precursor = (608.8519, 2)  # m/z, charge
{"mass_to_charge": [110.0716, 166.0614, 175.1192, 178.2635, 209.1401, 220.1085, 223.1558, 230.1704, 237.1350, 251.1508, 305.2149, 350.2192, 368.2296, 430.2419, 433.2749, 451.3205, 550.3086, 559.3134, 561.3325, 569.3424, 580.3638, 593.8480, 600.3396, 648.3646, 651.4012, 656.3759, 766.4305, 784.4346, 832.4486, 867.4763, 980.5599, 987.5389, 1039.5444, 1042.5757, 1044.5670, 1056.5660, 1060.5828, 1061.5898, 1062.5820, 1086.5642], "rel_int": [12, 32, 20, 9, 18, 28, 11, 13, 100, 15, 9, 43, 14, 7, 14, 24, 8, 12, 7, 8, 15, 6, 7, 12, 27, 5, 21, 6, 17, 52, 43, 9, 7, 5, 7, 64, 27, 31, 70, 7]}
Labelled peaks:
- y1 +R, 175.1192
- y5, 569.3424
- y6 +S, 656.3759
- y7 +Q, 784.4346
- b1 +[+304.2071]-Q, 433.2749
- b2 +Q, 561.3325
- b3 +S, 648.3646
- b5 +PS, 832.4486
- b7 +PI, 1042.5757
- y3-NH3, 368.2296
- y7-H2O, 766.4305
- p-NH3^2, 600.3396
- cleaved tag, 305.2149
Best candidate: [+304.2071]-QQSPSPIR
ID confidence: 99%
Modifications: a TMTpro tag on the N-terminus
Monoisotopic mass: 1215.6896 Da
Backbone bonds with an ion: 5 of 7
Protein: Titin (Ttn, A2ASS6)
Position in protein: 279-286
Stretches of unproven order: P4-S5, P6-I7

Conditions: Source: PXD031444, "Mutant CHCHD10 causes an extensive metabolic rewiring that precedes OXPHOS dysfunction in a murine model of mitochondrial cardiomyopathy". Taxonomy: Mus musculus. Enzyme used for proteolysis: trypsin. Run on Orbitrap Fusion Lumos, fragmented with HCD.